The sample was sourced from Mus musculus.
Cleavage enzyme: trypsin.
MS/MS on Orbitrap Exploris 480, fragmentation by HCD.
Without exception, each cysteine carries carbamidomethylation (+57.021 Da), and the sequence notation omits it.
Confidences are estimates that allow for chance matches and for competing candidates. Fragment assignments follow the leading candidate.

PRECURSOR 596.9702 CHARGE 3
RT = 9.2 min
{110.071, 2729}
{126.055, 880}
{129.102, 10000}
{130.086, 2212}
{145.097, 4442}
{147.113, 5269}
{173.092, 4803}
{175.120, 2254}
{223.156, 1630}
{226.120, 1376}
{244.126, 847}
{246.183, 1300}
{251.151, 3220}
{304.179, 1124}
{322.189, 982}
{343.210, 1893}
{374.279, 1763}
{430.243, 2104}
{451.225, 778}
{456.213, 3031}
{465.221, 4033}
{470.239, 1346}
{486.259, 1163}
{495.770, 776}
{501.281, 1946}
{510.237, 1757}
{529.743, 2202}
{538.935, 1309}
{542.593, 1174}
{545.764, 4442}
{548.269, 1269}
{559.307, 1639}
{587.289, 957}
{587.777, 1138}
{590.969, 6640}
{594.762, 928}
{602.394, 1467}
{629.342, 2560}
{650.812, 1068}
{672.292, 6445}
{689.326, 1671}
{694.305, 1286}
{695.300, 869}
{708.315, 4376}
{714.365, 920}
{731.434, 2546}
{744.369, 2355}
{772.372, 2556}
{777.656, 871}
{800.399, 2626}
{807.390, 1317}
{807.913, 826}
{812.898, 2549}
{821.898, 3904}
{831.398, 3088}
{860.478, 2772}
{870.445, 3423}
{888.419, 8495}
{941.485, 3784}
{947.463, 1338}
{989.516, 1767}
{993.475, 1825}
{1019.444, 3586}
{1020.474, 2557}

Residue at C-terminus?
K, that is, lysine.

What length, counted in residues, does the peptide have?
A total of 15 residues.

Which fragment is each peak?
129.102 is y1-H2O | 130.086 is y1-NH3 | 147.113 is y1 | 246.183 is y2 | 374.279 is y3 | 456.213 is b8-H2O^2 | 465.221 is b8^2 | 470.239 is b4 | 486.259 is y8-H2O^2 | 529.743 is b9^2 | 559.307 is y9^2 | 590.969 is precursor-H2O^3 | 602.394 is y5 | 650.812 is b11^2 | 672.292 is b6 | 708.315 is b12^2 | 731.434 is y6 | 772.372 is b13^2 | 800.399 is b7 | 807.913 is y14-H2O^2 | 812.898 is b14-H2O^2 | 821.898 is b14^2 | 860.478 is y7 | 989.516 is y8

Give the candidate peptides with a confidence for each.
RPSESDKEEELDKVK [firm]

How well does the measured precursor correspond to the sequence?
The deviation from the calculated m/z of 596.9707 is -0.8 ppm.

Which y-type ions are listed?
y1, y2, y3, y5, y6, y7, y8 and y9.

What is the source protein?
A-kinase anchor protein 12 (Akap12, Q9WTQ5), residues 611 to 625.

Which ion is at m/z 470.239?
That peak, m/z 470.239, is b4: the first 4 residues (RPSE), charge 1+.